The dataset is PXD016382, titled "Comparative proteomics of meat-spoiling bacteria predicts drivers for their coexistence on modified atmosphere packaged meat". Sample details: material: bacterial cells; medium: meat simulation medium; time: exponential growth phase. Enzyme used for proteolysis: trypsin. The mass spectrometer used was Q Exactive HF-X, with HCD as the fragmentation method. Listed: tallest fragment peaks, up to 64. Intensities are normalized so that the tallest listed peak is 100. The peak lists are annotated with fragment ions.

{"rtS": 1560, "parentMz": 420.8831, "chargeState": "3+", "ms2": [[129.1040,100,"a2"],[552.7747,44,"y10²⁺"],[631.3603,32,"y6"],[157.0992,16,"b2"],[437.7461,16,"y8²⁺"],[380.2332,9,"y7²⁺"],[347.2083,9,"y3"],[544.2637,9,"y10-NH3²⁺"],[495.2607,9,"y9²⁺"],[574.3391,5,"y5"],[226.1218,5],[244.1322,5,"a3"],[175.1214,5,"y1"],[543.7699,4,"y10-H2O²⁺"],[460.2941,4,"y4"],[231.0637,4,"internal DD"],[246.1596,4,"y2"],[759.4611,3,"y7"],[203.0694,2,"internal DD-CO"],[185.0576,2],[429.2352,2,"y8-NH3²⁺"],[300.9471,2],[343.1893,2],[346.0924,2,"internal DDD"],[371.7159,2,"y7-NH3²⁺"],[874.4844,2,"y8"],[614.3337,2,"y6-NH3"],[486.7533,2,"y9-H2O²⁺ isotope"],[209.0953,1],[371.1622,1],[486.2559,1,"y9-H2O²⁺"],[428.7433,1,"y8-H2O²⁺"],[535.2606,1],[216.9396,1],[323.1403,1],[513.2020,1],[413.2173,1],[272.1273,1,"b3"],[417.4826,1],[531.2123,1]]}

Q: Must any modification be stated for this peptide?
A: No, none.

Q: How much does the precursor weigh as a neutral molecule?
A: With 1.00728 as the proton mass, (m/z − 1.00728) × 3 = 1259.627 Da.

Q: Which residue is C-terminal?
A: That is arginine (R).

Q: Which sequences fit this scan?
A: GVDDDKGNLTAR
Posterior probability: 0.99

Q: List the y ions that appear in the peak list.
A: y1, y2, y3, y4, y5, y6, y7, y8, y9 and y10.

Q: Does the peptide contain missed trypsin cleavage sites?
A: No cut occurred after K6, so the count is 1.

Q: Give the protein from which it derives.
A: M20/M25/M40 family metallo-hydrolase (KII88_09375, A0AB35G1Q2, Leuconostoc gelidum), residues 105 to 116; number of other genes with the same peptide: 1.